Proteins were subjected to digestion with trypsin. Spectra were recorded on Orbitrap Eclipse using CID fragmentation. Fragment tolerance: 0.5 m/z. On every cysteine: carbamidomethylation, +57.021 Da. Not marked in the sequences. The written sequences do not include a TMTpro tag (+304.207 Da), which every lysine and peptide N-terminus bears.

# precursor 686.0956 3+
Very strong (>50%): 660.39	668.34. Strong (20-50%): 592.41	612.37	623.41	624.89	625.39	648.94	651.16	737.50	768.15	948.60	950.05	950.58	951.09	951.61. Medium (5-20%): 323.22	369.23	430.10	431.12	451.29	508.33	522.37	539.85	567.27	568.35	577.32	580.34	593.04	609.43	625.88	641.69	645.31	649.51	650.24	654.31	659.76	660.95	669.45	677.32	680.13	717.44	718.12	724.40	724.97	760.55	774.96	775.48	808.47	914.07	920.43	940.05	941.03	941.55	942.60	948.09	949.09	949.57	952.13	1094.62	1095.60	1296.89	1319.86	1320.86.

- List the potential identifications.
  KPPFGIAQTGK
ID confidence: very strong, 99%

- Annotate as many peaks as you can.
  451.29  y1
508.33  y2
609.43  y3
808.47  y5
539.85  b4++
625.39  b6++
1319.86  b7
724.40  b8++
774.96  b9++
369.23  b1++ or y4++
660.39  y10++ or b7++
737.50  b1 or y4
680.13  prec-H2O+++
1320.86  b7 isotope

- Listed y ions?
  y1, y2, y3 and y5.

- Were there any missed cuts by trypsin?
  None present.

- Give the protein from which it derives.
  Glycine--tRNA ligase (glyQS, A0A291Q815), residues 181 to 191.

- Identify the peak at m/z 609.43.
  Assignment for m/z 609.43: y3, i.e. the last 3 residues (TGK), charge 1+.